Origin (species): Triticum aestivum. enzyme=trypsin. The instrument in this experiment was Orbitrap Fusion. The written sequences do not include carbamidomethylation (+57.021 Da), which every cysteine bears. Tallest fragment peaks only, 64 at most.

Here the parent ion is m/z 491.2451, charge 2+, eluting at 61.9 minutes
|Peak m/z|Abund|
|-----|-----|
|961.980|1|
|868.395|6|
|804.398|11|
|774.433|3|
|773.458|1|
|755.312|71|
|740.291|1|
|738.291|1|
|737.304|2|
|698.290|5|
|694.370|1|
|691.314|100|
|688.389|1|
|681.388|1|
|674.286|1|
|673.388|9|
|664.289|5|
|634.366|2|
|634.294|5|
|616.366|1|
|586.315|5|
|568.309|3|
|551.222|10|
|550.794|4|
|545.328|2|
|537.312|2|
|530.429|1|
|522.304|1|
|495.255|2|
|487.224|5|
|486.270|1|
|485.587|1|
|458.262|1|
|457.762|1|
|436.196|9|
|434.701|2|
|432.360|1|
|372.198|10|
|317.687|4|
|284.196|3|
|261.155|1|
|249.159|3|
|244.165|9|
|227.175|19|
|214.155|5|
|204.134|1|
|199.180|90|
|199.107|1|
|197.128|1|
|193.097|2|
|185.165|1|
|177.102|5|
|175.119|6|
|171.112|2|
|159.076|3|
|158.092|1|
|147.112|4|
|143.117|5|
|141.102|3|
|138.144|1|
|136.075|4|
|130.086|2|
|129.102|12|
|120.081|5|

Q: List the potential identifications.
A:
  IIGFDNM(ox)R | very strong

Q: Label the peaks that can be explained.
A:
- 120.081: immonium F
- 143.117: int(IG-CO)
- 158.092: y1-NH3
- 171.112: int(IG)
- 175.119: y1
- 199.180: a2
- 227.175: b2
- 284.196: b3
- 372.198: y3-CH4SO
- 434.701: y7 2+
- 436.196: y3
- 487.224: y4-CH4SO
- 551.222: y4
- 634.294: y5-CH4SO
- 691.314: y6-CH4SO
- 698.290: y5
- 737.304: y6-H2O
- 738.291: y6-NH3
- 755.312: y6
- 804.398: y7-CH4SO
- 868.395: y7

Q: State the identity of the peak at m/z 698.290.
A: The ion observed at m/z 698.290 is y5. It represents the last 5 residues (FDNMR), charge 1+.

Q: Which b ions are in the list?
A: b2 and b3.